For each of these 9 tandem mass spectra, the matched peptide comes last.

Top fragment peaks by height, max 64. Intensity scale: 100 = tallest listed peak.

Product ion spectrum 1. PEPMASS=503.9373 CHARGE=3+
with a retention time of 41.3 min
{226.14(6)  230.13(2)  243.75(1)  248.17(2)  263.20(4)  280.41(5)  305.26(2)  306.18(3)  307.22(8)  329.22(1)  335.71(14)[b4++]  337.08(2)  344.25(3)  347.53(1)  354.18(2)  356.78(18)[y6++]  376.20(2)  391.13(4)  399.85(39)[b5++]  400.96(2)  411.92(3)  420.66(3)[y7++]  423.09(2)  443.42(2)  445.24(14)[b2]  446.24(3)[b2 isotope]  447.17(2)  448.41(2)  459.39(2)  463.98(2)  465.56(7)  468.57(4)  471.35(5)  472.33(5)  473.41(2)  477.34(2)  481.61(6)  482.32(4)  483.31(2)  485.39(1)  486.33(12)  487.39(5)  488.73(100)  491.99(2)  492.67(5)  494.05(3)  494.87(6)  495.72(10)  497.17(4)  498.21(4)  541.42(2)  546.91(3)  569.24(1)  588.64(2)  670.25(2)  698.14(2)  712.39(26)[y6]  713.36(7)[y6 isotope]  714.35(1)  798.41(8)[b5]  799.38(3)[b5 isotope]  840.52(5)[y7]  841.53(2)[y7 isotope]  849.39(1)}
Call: [TMT6plex]-SQPQQPSQPQR [90%]

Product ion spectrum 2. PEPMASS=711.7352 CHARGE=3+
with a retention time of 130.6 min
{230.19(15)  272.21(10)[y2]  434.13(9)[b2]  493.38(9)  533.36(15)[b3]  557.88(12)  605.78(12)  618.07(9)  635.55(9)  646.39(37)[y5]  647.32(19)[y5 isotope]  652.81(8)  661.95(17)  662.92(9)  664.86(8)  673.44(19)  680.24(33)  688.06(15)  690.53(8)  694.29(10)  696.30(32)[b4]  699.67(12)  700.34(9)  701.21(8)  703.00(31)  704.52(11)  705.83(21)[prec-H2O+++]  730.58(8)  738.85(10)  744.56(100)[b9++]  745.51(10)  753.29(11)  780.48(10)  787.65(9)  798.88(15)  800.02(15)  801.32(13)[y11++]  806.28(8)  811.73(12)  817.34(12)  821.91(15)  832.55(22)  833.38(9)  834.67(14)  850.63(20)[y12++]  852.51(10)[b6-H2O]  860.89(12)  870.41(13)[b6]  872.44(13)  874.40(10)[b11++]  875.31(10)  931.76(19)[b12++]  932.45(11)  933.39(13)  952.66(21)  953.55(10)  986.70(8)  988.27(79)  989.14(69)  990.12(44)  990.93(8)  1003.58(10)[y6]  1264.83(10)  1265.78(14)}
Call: [TMT6plex]-GFVYSSFLK[TMT6plex]PYNPR [99%]

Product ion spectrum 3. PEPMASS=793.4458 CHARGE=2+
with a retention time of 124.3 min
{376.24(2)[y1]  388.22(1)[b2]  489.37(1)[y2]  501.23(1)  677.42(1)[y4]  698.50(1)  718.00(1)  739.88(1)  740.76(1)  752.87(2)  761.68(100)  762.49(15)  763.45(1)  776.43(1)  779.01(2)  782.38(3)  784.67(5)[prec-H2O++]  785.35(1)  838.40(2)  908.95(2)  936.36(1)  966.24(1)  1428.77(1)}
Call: [TMT6plex]-GTLGGM[Oxidation]FGMLK[TMT6plex] [90%]

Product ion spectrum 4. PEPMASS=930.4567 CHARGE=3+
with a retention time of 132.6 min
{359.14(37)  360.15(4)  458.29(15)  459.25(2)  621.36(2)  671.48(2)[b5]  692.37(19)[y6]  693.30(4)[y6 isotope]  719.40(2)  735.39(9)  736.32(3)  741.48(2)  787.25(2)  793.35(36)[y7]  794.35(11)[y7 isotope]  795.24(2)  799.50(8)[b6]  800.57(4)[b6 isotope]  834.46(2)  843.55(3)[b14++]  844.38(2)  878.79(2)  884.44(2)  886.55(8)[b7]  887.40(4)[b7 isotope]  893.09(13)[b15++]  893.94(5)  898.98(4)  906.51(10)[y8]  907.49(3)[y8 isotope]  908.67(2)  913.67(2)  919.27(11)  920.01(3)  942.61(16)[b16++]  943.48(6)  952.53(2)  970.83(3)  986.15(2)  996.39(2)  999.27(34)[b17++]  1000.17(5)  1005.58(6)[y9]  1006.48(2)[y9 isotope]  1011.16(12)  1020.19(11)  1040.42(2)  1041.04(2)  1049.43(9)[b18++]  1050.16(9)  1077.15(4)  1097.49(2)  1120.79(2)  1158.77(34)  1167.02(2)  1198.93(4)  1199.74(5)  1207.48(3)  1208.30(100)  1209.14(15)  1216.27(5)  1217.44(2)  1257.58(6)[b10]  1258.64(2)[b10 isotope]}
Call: [TMT6plex]-LGGDVQSPNC[Carbamidomethyl]PSEDVVITPESFGR [90%]

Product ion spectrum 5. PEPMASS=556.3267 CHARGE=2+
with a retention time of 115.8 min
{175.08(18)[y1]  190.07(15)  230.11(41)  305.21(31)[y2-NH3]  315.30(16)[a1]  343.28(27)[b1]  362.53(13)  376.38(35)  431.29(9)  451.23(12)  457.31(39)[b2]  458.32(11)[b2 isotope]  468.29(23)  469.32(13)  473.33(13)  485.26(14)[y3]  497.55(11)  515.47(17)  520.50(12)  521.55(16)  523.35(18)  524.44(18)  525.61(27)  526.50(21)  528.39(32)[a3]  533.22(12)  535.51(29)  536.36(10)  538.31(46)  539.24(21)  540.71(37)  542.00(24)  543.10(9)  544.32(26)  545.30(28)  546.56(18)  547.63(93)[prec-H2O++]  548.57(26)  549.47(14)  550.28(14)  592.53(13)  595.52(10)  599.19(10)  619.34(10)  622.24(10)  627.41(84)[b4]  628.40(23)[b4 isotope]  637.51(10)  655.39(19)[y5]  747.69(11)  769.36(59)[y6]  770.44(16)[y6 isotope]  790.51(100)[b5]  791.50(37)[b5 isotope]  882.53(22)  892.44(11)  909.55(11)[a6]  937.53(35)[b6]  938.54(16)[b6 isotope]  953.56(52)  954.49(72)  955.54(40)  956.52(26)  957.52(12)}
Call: [TMT6plex]-LNVAYFR [95%]

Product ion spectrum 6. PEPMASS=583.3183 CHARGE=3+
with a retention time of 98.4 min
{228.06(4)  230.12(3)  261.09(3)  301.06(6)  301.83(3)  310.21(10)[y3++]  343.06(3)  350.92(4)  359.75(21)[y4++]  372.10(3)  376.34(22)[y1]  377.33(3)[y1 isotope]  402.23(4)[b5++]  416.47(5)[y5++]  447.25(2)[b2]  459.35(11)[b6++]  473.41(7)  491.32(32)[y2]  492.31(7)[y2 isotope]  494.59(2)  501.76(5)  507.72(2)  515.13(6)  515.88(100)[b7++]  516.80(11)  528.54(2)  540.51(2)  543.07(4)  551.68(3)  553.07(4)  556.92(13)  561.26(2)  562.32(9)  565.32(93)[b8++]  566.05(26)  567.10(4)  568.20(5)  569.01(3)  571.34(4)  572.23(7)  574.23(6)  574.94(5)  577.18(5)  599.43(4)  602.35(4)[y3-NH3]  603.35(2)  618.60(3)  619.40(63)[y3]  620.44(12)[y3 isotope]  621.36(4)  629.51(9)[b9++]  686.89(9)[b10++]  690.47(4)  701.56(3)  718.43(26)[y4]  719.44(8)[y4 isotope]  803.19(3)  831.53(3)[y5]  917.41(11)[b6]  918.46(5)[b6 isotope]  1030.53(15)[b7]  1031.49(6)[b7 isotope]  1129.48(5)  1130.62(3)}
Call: [TMT6plex]-GC[Carbamidomethyl]ENLNIVQDK[TMT6plex] [99%]

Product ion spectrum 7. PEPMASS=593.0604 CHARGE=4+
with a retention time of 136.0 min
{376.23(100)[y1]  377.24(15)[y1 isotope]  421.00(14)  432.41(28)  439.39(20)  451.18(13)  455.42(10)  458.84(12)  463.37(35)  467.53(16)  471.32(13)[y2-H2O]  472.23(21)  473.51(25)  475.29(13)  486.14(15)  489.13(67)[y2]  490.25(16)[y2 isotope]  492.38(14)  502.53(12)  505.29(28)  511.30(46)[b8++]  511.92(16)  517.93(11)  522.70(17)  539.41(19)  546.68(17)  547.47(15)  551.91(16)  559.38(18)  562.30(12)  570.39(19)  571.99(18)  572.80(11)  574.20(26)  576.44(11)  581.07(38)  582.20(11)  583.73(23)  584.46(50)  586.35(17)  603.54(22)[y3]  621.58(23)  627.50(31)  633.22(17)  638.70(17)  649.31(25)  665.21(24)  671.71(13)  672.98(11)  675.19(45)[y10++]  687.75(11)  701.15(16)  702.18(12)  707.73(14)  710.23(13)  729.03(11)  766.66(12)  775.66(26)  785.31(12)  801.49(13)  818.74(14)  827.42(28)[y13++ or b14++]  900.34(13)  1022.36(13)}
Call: [TMT6plex]-GPAFNM[Oxidation]ASPESDFGINLK[TMT6plex] [90%]

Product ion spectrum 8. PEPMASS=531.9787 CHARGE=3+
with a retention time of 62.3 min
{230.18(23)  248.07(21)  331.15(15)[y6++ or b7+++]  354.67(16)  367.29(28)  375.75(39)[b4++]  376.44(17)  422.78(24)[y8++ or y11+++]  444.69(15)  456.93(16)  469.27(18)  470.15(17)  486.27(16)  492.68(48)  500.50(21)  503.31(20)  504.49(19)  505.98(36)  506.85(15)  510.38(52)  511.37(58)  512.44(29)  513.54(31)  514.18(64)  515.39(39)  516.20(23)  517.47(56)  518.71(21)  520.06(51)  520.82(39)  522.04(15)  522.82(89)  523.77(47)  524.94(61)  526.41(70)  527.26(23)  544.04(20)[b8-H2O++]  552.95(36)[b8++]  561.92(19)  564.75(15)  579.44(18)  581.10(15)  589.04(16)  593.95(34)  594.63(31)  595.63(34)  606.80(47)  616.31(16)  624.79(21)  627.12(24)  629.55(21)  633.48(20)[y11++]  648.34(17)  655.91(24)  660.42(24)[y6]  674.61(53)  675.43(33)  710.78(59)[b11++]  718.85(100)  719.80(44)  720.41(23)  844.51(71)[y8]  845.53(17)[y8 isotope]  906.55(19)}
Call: [TMT6plex]-VQHRPSGLIMAR [98%]

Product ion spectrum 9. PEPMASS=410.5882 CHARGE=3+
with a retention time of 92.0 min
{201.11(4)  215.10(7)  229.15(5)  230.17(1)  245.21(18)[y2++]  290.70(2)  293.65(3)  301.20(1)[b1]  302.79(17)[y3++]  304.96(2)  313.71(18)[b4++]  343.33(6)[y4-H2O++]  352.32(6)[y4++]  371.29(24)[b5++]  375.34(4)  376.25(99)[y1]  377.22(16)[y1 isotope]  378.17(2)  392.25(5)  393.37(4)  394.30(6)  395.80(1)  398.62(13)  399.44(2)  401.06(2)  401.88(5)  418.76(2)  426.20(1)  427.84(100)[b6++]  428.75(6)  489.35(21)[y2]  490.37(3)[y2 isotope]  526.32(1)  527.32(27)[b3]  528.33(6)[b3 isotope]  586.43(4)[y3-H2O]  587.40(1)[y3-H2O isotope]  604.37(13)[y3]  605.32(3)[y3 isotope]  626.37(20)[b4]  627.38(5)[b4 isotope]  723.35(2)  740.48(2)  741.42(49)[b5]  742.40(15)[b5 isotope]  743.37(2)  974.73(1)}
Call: [TMT6plex]-APEVDIK[TMT6plex] [99%]

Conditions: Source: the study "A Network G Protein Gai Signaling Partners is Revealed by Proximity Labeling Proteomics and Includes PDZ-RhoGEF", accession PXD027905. The biological material was derived from Homo sapiens. Proteolysis was carried out with trypsin. Run on Orbitrap Fusion, fragmented with CID. Expect fragment mass errors of up to 0.5 m/z.